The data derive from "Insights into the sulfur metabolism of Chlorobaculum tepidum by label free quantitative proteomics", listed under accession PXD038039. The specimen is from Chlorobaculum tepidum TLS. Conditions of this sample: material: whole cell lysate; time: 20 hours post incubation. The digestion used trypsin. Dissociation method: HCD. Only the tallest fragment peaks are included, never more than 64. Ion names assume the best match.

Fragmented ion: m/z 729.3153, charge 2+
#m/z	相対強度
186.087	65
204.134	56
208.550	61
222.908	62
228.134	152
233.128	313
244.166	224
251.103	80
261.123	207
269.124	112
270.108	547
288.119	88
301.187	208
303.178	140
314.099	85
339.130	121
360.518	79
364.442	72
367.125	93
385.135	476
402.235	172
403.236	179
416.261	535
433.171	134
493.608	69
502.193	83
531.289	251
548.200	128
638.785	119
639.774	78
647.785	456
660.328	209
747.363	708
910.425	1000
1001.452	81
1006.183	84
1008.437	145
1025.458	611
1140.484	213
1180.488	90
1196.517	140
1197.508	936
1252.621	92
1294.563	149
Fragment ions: 303.178 is y2, 416.261 is y3, 531.289 is y4, 660.328 is y5, 747.363 is y6, 910.425 is y7, 1025.458 is y8, 1140.484 is y9, 1197.508 is y10, 1294.563 is y11, 647.785 is y11²⁺, 261.123 is b2, 433.171 is b4, 548.200 is b5, 1008.437 is y8-NH3, 1180.488 is y10-NH3, 638.785 is y11-H2O²⁺, 233.128 is a2, 251.103 is int(YS), 270.108 is int(PGD), 385.135 is int(PGDN[+0.9840])
Matches:
- YPGDN[+0.9840]YSEDLQR - very strong
Modified residues: deamidation on N5 | Elemental formula: C62H88N16O25 | Mass error: +3.7 ppm | Matched intensity: 75% | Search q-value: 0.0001 | Organism: Chlorobaculum tepidum | Residues the ladder does not order: Q11-R12